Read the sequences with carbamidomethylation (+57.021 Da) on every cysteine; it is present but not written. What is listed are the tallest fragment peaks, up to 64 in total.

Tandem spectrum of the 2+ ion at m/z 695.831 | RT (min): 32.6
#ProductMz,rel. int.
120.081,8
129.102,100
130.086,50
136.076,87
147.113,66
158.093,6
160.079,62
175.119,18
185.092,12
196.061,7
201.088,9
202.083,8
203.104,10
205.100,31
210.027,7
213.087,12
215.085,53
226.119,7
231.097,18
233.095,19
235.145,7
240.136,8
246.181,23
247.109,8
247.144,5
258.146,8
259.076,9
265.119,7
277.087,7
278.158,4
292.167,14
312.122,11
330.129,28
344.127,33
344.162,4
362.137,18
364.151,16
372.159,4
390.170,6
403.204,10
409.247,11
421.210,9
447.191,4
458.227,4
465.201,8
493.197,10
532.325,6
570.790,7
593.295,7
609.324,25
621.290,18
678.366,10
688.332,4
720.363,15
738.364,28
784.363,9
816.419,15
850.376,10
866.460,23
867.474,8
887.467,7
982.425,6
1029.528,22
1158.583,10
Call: MTEYKEGE(+14.02)YVK
ID confidence: good, 85%
Alternative assignments: another sequence or form - speculative, 15%
Mods: methylation on E8 | Chemical formula: C62H95N13O21S | Share of listed intensity explained: 72% | Bond coverage: 8 of 10 | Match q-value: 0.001 | Species: Treponema denticola | Measured neutral mass: 1389.647 Da | Stretches of unproven order: M1-T2, G7-E8
Peaks accounted for:
- 129.102: y1-H2O
- 130.086: y1-NH3
- 136.076: immonium Y
- 147.113: y1
- 201.088: int GE(+14.02)
- 203.104: int TE-CO
- 205.100: a2
- 213.087: int TE-H2O
- 215.085: b2-H2O
- 231.097: int TE
- 233.095: b2
- 240.136: int KE-H2O
- 246.181: y2
- 258.146: int KE
- 292.167: int YK
- 312.122: int EGE(+14.02)-H2O
- 330.129: int EGE(+14.02)
- 344.127: b3-H2O
- 362.137: b3
- 364.151: int GE(+14.02)Y
- 409.247: y3
- 421.210: int EYK
- 458.227: int KEGE(+14.02)
- 493.197: int EGE(+14.02)Y
- 570.790: y9-H2O++
- 609.324: y5
- 720.363: y6-H2O
- 738.364: y6
- 866.460: y7
- 982.425: b8
- 1029.528: y8
- 1158.583: y9

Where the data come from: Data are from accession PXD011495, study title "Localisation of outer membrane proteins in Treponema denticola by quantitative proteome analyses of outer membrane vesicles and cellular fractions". Source species: Treponema denticola ATCC 35405. Recorded for this sample: strain: ATCC 35405. The protease here was trypsin. Mass spectrometer: Q Exactive.